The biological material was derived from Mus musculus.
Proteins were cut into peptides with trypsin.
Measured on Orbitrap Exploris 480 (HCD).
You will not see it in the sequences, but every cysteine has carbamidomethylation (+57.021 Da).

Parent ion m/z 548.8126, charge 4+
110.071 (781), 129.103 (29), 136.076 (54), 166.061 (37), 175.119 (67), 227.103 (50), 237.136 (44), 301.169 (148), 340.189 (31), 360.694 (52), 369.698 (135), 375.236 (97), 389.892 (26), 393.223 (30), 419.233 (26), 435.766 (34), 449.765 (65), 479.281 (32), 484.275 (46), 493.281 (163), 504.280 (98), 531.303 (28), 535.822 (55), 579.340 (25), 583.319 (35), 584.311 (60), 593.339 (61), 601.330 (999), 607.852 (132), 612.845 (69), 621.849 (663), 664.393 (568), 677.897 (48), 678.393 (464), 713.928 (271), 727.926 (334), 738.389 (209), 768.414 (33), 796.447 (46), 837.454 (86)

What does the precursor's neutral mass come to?
The m/z less the proton mass (1.00728), all multiplied by 4, is 2191.221 Da.

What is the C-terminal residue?
R, arginine.

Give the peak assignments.
175.119	y1
375.236	y3
504.280	y4
601.330	y5
301.169	y5 2+
738.389	y6
369.698	y6 2+
837.454	y7
419.233	y7 2+
393.223	b8 2+
449.765	b9 2+
493.281	b10 2+
593.339	b12 2+
621.849	b13 2+
678.393	b14 2+
727.926	b15 2+
531.303	b16 3+
583.319	y5-H2O
360.694	y6-H2O 2+
768.414	b8-NH3
484.275	b10-H2O 2+
612.845	b13-H2O 2+
227.103	internal-PE
237.136	internal-VH
340.189	internal-PEL
110.071	immonium H

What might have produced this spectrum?
1) RRTGIGSGLSLSGIVHPELSR [0.99]

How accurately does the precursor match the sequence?
Error in ppm: +1.3 (calculated m/z 548.8119).

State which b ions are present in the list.
b8, b9, b10, b12, b13, b14, b15 and b16.

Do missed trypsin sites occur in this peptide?
Missed sites: 2, after R1 and R2.